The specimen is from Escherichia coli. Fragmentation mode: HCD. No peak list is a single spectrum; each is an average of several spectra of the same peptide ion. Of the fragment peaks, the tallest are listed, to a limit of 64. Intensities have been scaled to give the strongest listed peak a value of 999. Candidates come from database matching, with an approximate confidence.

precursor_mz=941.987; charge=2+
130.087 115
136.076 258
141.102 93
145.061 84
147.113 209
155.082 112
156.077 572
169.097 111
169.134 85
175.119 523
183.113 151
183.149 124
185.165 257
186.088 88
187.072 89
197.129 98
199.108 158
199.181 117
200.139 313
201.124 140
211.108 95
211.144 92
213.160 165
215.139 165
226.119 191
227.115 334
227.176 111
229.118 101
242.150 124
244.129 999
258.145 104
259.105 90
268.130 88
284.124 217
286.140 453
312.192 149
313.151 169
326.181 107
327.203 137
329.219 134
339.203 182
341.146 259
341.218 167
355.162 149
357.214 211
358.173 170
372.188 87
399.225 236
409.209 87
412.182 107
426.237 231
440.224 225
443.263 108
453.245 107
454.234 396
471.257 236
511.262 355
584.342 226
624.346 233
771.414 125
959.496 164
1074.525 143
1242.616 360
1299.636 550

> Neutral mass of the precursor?
Neutral mass: 1881.959 Da; formula: (m/z − 1.00728) × 2.

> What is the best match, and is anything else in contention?
- SGVINLGPADSTFLANVAH (prob. 99%)

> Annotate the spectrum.
y1 = 156.077, y2 = 227.115, y3 = 326.181, y4 = 440.224, y5 = 511.262, y6 = 624.346, y7 = 771.414, y9 = 959.496, y10 = 1074.525, y12 = 1242.616, y13 = 1299.636, b2 = 145.061, b3 = 244.129, b4 = 357.214, b5 = 471.257, b6 = 584.342, b3-H2O = 226.119, b4-H2O = 339.203, b5-H2O = 453.245, b5-NH3 = 454.234, a4 = 329.219, a5 = 443.263, PA-CO internal = 141.102, GP internal = 155.082, PA internal = 169.097, VI-CO internal = 185.165, AN internal = 186.088, AD internal = 187.072, VI internal = 213.160, PAD internal = 284.124, VIN internal = 327.203, GPAD internal = 341.146, INL internal = 341.218

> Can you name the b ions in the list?
b2, b3, b4, b5 and b6.

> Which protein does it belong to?
N-methyl-L-tryptophan oxidase (solA, P40874), residues 87 to 105.

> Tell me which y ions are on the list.
y1, y2, y3, y4, y5, y6, y7, y9, y10, y12 and y13.